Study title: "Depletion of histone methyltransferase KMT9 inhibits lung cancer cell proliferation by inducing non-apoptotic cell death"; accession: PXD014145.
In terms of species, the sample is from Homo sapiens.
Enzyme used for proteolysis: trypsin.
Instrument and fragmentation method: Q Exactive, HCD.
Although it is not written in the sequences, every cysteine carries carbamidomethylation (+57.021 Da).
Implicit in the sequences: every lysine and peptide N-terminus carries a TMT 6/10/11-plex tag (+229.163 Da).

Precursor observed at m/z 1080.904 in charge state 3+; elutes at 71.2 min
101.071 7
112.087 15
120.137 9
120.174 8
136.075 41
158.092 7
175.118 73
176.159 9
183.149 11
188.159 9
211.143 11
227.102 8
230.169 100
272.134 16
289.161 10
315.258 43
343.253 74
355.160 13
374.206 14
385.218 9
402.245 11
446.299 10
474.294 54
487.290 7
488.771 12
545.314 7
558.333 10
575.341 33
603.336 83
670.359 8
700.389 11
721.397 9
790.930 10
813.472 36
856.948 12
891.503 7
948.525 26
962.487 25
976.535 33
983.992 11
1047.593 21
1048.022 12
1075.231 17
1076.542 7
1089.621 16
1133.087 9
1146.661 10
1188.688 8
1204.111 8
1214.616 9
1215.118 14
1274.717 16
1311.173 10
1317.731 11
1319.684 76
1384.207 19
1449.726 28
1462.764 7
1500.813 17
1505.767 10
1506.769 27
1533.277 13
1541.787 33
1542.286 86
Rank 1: unassigned